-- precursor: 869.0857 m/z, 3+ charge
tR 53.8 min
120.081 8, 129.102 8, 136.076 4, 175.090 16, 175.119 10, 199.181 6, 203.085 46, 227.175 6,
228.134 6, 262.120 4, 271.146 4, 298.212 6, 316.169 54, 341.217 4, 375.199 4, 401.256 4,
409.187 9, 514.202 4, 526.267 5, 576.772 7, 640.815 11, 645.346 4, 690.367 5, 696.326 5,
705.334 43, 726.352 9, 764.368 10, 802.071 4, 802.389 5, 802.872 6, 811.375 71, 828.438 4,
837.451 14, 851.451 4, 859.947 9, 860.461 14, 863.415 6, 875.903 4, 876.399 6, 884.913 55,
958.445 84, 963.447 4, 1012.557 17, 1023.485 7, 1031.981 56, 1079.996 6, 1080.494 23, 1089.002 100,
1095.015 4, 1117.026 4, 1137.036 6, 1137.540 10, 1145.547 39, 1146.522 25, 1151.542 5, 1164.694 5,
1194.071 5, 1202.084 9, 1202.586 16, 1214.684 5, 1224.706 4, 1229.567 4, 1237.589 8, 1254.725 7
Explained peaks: 175.12 = y1 +R | 576.77 = y9^2+ | 640.82 = y10^2+ +K | 705.33 = y11^2+ +E | 811.38 = y13^2+ +PD | 884.91 = y14^2+ +F | 958.45 = y15^2+ +F | 1031.98 = y16^2+ +F | 1089.00 = y17^2+ +N | 1145.55 = y18^2+ +L | 1202.08 = y19^2+ +L | 203.09 = b2 +MA | 316.17 = b3 +L | 690.37 = b6 +LNF | 696.33 = y11-H2O^2+ | 802.87 = y13-NH3^2+ | 875.90 = y14-H2O^2+ | 876.40 = y14-NH3^2+ | 1080.00 = y17-H2O^2+ | 1080.49 = y17-NH3^2+ | 1137.04 = y18-NH3^2+ | 526.27 = b5-NH3 | 175.09 = a2 | 863.42 = precursor-NH3^3+ | 199.18 = internal-LL-CO | 227.18 = internal-LL | 228.13 = internal-LN | 262.12 = internal-NF | 298.21 = internal-ALL | 341.22 = internal-LLN | 409.19 = internal-NFF | 120.08 = imm. F | 136.08 = imm. Y | 1137.54 = y18-NH3^2+ iso1 | 1202.59 = y19^2+ iso1
Rank 1: MALLNFFFPDEKPYSEEESRR
Conf.: very strong, 99%
Mods: none
Molecular formula: C118H173N29O36S
Precursor error: +1.3 ppm
Neutral mass: 2604.235 Da
Stretches of unproven order: M1-A2, P9-D10, P13-R20

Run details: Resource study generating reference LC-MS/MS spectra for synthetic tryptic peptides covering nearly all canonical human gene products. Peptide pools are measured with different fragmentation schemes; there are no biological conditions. Recorded for this sample: run type: standard. The experiment used HCD for fragmentation. The peptides are synthetic standards.